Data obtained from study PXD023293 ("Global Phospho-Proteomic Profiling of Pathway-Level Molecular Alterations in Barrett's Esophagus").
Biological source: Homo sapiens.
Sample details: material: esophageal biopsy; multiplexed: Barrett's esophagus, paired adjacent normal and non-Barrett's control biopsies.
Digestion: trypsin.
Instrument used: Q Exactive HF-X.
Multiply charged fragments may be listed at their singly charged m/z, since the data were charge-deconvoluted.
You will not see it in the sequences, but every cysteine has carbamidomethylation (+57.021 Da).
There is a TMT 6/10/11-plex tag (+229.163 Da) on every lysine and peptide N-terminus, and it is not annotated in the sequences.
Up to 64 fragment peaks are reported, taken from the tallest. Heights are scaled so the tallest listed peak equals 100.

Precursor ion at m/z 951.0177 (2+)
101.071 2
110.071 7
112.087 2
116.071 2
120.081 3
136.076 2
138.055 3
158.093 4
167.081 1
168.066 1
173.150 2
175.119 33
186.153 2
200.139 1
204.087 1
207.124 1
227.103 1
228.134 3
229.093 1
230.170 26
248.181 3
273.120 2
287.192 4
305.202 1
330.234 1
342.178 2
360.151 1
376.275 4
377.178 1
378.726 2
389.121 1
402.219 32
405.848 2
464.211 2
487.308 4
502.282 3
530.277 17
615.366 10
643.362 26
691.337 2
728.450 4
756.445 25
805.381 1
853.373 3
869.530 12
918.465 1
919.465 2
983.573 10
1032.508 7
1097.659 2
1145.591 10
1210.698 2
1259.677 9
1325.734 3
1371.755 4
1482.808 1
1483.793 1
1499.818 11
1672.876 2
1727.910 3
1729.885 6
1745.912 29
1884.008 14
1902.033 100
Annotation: 101.07 immonium Q | 112.09 immonium R-17 | 158.09 y1-17 | 175.12 y1 | 200.14 internal LN-28 | 228.13 internal LN | 229.09 internal NN | 230.17 intact tag | 273.12 y2-17 | 287.19 b1 | 342.18 internal NLN | 360.15 y3-17 | 377.18 y3 | 402.22 b2 | 464.21 y4 | 502.28 a3 | 530.28 b3 | 615.37 a4 | 643.36 b4 | 691.34 y6 | 728.45 a5 | 756.45 b5 | 805.38 y7 | 869.53 b6 | 918.47 y8 | 983.57 b7 | 1032.51 y9 | 1145.59 y10 | 1210.70 b9 | 1371.76 y12 | 1499.82 y13
Assignment: GDQLILNLNNISSDR
Certainty: almost certain
Modifications: only the fixed ones
Monoisotopic mass: 1900.0217 Da
Error: -0.4 ppm
Intensity explained: 54%
Cleavages seen: 12 of 14
Protein match: BPI fold-containing family B member 1 (BPIFB1, Q8TDL5)
Position in protein: 392-406
Neutral mass: 1900.021 Da
Order not fixed by the main ion series: N10-I11, S13-D14